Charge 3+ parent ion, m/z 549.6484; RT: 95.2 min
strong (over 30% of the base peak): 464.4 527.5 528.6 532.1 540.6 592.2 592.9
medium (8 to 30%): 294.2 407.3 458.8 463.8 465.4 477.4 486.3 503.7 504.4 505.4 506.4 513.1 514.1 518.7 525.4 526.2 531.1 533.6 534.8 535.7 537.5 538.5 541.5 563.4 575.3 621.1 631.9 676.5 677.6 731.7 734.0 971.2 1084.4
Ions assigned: {"y4": 464.4, "b12^2+": 592.2, "y14^2+": 731.7, "y5": 563.4, "y3": 407.3, "b13^2+": 621.1, "b15^2+": 734.0, "b5": 504.4, "b11": 1084.4, "y2": 294.2, "y4 iso1": 465.4, "b10-H2O^2+": 477.4, "b10^2+ or b5-H2O": 486.3, "y6": 676.5}
Top candidate: NAGTC(+57.02)LSPAVIVGLLR(+6.02) (confidence 0.90)
Modifications: carbamidomethylation on C5 and a heavy SILAC label on R16
Precursor error: -2.9 ppm
Backbone bonds with an ion: 8 of 15
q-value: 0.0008
Order not fixed by the main ion series: N1-A2, G3-C5, L6-V10

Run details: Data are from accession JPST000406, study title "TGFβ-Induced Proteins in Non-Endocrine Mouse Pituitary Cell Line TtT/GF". Sample species: Mus musculus. Sample conditions: strain: TtT/GF; material: cultured cells; silac mix: vehicle (light) and TGFβ (heavy); fraction: fraction 17. Cleaved with trypsin. Acquisition was done on LTQ Orbitrap. The fragment scans are low resolution (about ±0.5 m/z).